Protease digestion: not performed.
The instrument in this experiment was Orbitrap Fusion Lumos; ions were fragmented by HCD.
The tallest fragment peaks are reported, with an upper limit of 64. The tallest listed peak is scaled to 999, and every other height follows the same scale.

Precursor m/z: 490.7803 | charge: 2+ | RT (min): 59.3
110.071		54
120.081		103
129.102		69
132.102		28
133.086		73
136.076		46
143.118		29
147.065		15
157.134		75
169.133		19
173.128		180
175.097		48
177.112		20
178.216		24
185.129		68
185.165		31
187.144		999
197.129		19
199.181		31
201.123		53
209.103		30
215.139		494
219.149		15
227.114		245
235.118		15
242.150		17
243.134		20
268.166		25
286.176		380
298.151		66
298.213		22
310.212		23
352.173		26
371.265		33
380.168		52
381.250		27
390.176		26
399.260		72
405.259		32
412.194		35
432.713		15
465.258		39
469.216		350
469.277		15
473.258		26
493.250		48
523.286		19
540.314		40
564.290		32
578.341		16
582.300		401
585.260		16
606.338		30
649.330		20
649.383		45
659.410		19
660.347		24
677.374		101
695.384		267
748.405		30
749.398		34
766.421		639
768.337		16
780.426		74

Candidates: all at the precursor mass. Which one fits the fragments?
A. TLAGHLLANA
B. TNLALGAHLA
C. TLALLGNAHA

Selected: C, TLALLGNAHA.

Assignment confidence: 0.99
Fragment ions:
y2	227.114
y3	298.151
y4	412.194
y5	469.216
y6	582.300
y7	695.384
y8	766.421
b2	215.139
b3	286.176
b4	399.260
y2-H2O	209.103
y8-NH3	749.398
b2-H2O	197.129
b3-H2O	268.166
b4-H2O	381.250
a2	187.144
a4	371.265
internal-LA-CO	157.134
internal-LA	185.129
internal-LAL	298.213
internal-GNAH	380.168
Imm-H	110.071